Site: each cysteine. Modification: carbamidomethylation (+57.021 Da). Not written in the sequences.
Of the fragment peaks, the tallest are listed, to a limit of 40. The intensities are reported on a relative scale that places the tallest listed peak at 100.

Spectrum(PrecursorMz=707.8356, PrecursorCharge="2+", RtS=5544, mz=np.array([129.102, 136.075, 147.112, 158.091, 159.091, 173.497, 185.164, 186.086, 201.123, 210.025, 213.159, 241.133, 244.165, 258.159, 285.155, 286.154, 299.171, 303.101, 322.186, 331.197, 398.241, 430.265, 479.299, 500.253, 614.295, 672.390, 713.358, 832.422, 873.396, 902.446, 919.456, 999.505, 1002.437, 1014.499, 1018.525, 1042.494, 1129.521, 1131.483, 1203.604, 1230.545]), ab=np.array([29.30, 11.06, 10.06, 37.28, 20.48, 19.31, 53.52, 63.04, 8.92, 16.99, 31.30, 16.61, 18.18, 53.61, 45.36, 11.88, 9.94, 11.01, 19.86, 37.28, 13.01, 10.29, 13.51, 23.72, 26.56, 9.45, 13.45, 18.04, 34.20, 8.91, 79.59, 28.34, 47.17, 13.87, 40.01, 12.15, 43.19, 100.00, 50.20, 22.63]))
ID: WVDGTDFDKGFK
Match probability: 90%
Molecular formula: C66H91N15O20; Precursor error: +0.1 ppm; Observed mass: 1413.657 Da; Order not fixed by the main ion series: W1-V2, G4-D8, K9-F11
Identified fragments: 147.11 is y1, 479.30 is y4, 1014.50 is y9, 1129.52 is y10, 286.15 is b2, 129.10 is y1-H2O, 258.16 is a2, 159.09 is Imm-W
Probably mixed in: VLGQVSCELVSPK, charge 2, m/z 708.38; its peaks: 213.16 is b2, 244.17 is y2, 331.20 is y3, 398.24 is b4, 430.27 is y4, 672.39 is y6, 832.42 is y7, 919.46 is y8, 1018.53 is y9, 1203.60 is y11

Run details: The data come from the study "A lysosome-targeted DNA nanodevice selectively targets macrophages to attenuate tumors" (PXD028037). In terms of species, the sample is from Mus musculus. Cleaved with trypsin. The instrument was Orbitrap Fusion Lumos, and the fragmentation method was HCD.